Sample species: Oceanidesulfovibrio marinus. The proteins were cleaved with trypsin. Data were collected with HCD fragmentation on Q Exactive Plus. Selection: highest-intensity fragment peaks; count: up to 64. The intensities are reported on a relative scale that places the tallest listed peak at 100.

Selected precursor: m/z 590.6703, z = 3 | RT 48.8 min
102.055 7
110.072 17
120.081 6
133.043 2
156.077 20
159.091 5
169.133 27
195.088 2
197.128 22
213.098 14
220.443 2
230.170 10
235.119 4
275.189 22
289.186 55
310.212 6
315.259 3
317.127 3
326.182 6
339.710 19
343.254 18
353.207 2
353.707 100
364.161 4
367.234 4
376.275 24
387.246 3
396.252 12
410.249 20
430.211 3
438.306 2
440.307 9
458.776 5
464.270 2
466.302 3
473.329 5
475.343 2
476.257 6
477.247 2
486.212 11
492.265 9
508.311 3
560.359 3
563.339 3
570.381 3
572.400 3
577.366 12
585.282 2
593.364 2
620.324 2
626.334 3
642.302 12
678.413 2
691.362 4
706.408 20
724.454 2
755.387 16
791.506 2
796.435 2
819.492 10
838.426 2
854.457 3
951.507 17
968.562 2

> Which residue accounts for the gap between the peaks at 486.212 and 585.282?
Gap 99.070: valine (V), residue mass 99.068.

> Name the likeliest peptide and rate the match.
(tmt)-LPHEIPVLGVC(cam)LGH
Posterior probability: 99%

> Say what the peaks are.
353.707 is b4 2+; 289.186 is b3 2+; 169.133 is int. PV-CO; 197.128 is int. PV; 410.249 is b5 2+; 706.408 is b4; 156.077 is y1; 343.254 is b1; 110.072 is H immonium; 951.507 is y9; 755.387 is y7; 213.098 is y2; 577.366 is b3; 642.302 is y6; 486.212 is y4; 819.492 is b5; 230.170 is tag ion; 440.307 is b2; 102.055 is E immonium; 326.182 is y3; 310.212 is int. IPV; 476.257 is y9 2+; 458.776 is b6 2+; 367.234 is int. PVLG; 364.161 is int. PHE; 235.119 is int. PH; 854.457 is y8; 317.127 is int. GVC(cam); 508.311 is b7 2+; 626.334 is int. PVLGVC(cam); 430.211 is int. LGVC(cam); 466.302 is int. PVLGV; 315.259 is a1; 585.282 is y5; 593.364 is b9 2+; 678.413 is a4; 195.088 is y2-H2O; 477.247 is int. PHEI; 133.043 is C(cam) immonium